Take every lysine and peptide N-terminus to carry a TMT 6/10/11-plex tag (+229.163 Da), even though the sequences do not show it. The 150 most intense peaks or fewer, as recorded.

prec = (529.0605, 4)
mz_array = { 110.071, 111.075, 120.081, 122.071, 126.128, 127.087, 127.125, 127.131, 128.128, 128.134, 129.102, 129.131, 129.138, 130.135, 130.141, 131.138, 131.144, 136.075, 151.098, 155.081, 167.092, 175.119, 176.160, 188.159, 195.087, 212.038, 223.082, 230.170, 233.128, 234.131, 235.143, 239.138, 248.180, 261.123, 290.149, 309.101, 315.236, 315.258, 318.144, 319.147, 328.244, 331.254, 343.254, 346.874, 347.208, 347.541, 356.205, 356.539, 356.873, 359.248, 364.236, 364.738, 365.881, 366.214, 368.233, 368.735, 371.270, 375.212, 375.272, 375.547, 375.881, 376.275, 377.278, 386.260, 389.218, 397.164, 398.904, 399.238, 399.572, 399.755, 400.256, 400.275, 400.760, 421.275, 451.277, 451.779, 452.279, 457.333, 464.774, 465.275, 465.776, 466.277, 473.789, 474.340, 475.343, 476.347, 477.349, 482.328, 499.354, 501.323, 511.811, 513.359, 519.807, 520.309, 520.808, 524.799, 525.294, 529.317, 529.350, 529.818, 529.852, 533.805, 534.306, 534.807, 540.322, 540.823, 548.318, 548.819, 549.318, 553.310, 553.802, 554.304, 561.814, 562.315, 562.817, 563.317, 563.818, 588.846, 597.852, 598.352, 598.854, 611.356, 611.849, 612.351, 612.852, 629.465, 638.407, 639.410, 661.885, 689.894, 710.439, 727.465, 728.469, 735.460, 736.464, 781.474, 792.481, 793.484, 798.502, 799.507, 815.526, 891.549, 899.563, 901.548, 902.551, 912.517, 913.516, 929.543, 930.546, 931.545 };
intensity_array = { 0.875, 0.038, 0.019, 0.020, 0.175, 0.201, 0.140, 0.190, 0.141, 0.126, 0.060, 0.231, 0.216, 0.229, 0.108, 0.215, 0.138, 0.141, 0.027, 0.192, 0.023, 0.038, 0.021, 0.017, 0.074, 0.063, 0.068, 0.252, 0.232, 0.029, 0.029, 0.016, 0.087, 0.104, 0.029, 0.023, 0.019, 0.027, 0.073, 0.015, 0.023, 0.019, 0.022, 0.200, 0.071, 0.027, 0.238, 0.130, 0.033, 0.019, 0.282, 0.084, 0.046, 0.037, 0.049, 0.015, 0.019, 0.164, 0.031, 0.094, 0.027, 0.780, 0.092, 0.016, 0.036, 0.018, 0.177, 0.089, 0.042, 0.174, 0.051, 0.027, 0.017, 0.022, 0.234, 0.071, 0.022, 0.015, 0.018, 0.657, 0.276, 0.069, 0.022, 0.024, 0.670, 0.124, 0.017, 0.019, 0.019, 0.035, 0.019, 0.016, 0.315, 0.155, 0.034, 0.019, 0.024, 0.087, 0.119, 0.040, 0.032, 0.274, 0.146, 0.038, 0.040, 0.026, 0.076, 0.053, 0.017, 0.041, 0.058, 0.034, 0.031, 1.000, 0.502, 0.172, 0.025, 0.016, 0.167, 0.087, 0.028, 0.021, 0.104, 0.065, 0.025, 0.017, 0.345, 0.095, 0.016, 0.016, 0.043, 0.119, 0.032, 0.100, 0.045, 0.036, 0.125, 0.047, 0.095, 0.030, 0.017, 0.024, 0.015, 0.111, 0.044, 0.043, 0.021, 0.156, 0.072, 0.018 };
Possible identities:
1. IRIDAMHGVVGPYVK (confidence 0.99)
Modified residues: only the fixed ones | Formula: C91[13C]8H163N23[15N]2O23S | Calculated mass: 2112.2283 Da | Precursor error: -7.3 ppm | Explained intensity: 79% | Source protein: Phosphoglucomutase-1 (PGM1, F6X8Q2) | Residues: 220-234 | Order not shown by the fragments: I3-D4
Assignments:
H immonium: 110.071
H immonium 13C: 111.075
reporter: 126.128
int. GP-CO: 127.087
reporter: 127.125
reporter: 127.131
reporter: 128.128
reporter: 128.134
reporter: 129.131
reporter: 129.138
reporter: 130.135
reporter: 130.141
reporter: 131.138
reporter: 131.144
Y immonium: 136.075
int. GP: 155.081
int. HG-CO: 167.092
int. HG: 195.087
cleaved tag: 230.170
int. PY-CO: 233.128
int. PY-CO 13C: 234.131
int. PY: 261.123
a1: 315.258
int. GPY: 318.144
int. GPY 13C: 319.147
b1: 343.254
b7^3: 356.205
b7^3 13C: 356.539
b7^3 13C2: 356.873
y1-NH3: 359.248
b4^2: 364.236
b4^2 13C: 364.738
y4^2: 368.233
y4^2 13C: 368.735
b8^3: 375.212
b8^3 13C: 375.547
b8^3 13C2: 375.881
y1: 376.275
y1 13C: 377.278
int. AMHG: 397.164
b5^2: 399.755
b5^2 13C: 400.256
b5^2 13C2: 400.760
y2-H2O: 457.333
b6^2: 465.275
b6^2 13C: 465.776
b6^2 13C2: 466.277
y2: 475.343
y2 13C: 476.347
y2 13C2: 477.349
b2-NH3: 482.328
b2: 499.354
b7-NH3^2: 525.294
b7^2: 533.805
b7^2 13C: 534.306
b7^2 13C2: 534.807
b8-H2O^2: 553.310
b8-NH3^2: 553.802
b8-NH3^2 13C: 554.304
b8^2: 562.315
b8^2 13C: 562.817
b8^2 13C2: 563.317
b8^2 13C3: 563.818
b9^2: 611.849
b9^2 13C: 612.351
b9^2 13C2: 612.852
y3: 638.407
y3 13C: 639.410
b11^2: 689.894
b4-NH3: 710.439
b4: 727.465
b4 13C: 728.469
y4: 735.460
y4 13C: 736.464
b5-NH3: 781.474
y5: 792.481
y5 13C: 793.484
b5: 798.502
b5 13C: 799.507
y6: 891.549
a6: 901.548
a6 13C: 902.551
b6-NH3: 912.517
b6-NH3 13C: 913.516
b6: 929.543
b6 13C: 930.546
b6 13C2: 931.545

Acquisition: Sample origin: Equus caballus. Digest: trypsin. Source instrument: Q Exactive HF.